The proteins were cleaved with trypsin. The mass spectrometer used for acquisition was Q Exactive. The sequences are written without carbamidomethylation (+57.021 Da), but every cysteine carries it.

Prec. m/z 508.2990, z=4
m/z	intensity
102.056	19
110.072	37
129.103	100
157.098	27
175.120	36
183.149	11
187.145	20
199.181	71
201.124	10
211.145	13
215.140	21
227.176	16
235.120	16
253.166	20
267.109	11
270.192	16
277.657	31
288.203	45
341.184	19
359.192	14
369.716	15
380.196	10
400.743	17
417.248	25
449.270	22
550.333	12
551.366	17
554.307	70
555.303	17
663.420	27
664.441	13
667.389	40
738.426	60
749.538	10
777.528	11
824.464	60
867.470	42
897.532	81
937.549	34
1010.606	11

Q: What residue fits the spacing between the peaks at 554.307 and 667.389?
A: Taking the difference yields 113.082, in agreement with leucine or isoleucine (L/I), residue mass 113.084.

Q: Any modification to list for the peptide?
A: No, there is none to report.

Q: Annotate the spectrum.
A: 175.120 y1; 288.203 y2; 417.248 y3; 554.307 y4; 277.657 y4^2+; 667.389 y5; 738.426 y6; 369.716 y6^2+; 867.470 y7; 227.176 b2; 777.528 b7; 270.192 y2-H2O; 199.181 a2; 749.538 a7; 183.149 int PL-CO; 211.145 int PL; 267.109 int HE; 380.196 int LHE; 102.056 immonium E; 110.072 immonium H

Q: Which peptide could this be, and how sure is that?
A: LLIRPLAASDLEALHELR
Certainty: 99%

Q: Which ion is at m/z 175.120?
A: At m/z 175.120 the ion is y1, which denotes the last residue (R), charge 1+.

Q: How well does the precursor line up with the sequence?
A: Calculated m/z: 508.2994; error: -0.7 ppm.

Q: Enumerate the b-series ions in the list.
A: b2 and b7.